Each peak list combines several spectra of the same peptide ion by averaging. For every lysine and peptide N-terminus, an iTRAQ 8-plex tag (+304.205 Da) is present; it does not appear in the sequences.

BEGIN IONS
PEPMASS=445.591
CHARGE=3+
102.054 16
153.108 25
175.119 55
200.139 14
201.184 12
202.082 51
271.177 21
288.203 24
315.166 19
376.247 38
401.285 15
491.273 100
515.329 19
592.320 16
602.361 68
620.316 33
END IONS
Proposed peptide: ADEISNIIR
Estimated confidence: 0.99
Next best: none in contention
Modifications: only the fixed ones
Matched intensity: 90%
Cleavages seen: 8 of 8
Ion assignments: 102.054 imm(E) | 175.119 y1 | 202.082 internal SN | 271.177 y2-NH3 | 288.203 y2 | 315.166 internal ISN | 376.247 b1 | 401.285 y3 | 491.273 b2 | 515.329 y4 | 592.320 a3 | 602.361 y5 | 620.316 b3

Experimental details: Sample origin: Arabidopsis thaliana. Method used for fragmentation: HCD.